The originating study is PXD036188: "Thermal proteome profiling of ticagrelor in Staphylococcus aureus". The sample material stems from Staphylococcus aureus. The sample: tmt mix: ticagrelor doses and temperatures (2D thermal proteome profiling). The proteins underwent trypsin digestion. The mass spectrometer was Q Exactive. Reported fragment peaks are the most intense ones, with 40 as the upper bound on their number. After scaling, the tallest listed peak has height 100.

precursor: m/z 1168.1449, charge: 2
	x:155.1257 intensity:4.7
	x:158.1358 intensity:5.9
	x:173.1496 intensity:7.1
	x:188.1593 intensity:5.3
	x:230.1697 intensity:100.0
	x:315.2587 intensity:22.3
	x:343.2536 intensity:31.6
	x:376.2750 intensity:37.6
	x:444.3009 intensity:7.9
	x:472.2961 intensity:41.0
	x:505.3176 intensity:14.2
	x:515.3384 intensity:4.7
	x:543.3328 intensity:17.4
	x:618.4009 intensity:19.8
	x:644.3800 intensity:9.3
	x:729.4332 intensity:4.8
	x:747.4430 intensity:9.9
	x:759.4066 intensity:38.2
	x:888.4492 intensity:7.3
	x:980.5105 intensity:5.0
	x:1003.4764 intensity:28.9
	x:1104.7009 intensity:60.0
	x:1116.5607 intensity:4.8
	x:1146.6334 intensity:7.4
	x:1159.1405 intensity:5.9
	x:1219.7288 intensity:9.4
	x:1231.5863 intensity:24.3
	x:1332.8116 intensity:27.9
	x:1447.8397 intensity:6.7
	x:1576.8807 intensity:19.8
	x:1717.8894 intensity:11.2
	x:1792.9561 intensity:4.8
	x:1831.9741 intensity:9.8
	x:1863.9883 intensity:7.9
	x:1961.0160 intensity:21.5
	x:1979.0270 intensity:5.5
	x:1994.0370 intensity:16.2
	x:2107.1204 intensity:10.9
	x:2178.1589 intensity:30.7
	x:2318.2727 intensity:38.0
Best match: [+229.1629]-IEATDEDIDK[+229.1629]ELEK[+229.1629] (confident)
Formula: C93[13C]12H174N19[15N]3O36 | Calculated monoisotopic mass: 2334.2775 Da | Mass error: -1.0 ppm | Backbone bonds with an ion: 13 of 13 | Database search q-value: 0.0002 | Protein match: Trigger factor (tig, P66934) | Position in protein: 372-385 | Organism: Staphylococcus aureus | Observed mass: 2334.275 Da | Order not fixed by the main ion series: none
Matched peaks: 230.1697 -> intact tag | 1104.7009 -> y5 | 472.2961 -> b2 | 759.4066 -> b5 | 376.2750 -> y1 | 343.2536 -> b1 | 1003.4764 -> b7 | 1332.8116 -> y7 | 1231.5863 -> b9 | 315.2587 -> a1 | 618.4009 -> y3 | 1576.8807 -> y9 | 543.3328 -> b3 | 505.3176 -> y2 | 1717.8894 -> b11 | 747.4430 -> y4 | 1219.7288 -> y6 | 644.3800 -> b4 | 444.3009 -> a2 | 1863.9883 -> y12 | 888.4492 -> b6 | 1447.8397 -> y8 | 1159.1405 -> precursor-18^2 | 980.5105 -> b13^2 | 1116.5607 -> b8 | 1792.9561 -> y11 | 729.4332 -> y4-18 | 515.3384 -> a3